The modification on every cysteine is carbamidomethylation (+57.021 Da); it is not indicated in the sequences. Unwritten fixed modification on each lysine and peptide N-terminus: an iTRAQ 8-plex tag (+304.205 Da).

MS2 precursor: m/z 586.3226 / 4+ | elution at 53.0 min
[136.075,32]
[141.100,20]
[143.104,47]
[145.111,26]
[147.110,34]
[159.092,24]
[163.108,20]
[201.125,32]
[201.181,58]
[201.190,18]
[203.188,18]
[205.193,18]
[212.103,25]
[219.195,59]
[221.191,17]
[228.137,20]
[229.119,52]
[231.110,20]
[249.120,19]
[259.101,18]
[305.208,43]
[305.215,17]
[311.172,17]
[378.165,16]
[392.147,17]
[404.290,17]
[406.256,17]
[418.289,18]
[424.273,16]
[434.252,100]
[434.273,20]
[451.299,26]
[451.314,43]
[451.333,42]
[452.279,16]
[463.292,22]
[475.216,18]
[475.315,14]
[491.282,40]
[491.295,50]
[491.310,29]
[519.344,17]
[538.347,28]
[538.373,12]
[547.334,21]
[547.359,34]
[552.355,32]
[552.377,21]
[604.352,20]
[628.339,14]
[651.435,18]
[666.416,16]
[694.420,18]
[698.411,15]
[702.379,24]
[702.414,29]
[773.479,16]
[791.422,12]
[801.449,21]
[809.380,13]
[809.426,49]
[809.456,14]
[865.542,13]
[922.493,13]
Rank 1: ELFDLDTFTGFTVTK [very strong, 99%]
Modified residues: only the fixed ones
Chemical formula: C95[13C]14H168N22[15N]2O32
Error: -2.3 ppm
Share of listed intensity explained: 23%
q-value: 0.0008
Protein match: DM2 domain-containing protein (Ahy_B05g079524, A0A444ZA24)
Order not fixed by the main ion series: F3-D4, D6-T12
Ion assignments: 305.208 -> cleaved tag; 406.256 -> a1; 434.252 -> b1; 451.314 -> y1; 519.344 -> a2; 547.334 -> b2; 552.355 -> y2; 651.435 -> y3; 666.416 -> a3; 791.422 -> b4-H2O; 809.426 -> b4; 922.493 -> b5

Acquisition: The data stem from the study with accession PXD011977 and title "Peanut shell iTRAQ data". Taxon: Arachis hypogaea. Sample details: run type: fraction series; material: shell; extract: high-pH reversed-phase peptide fraction; itraq channels: mixed treatment conditions. Proteolysis was carried out with trypsin. The mass spectrometer was TripleTOF 5600.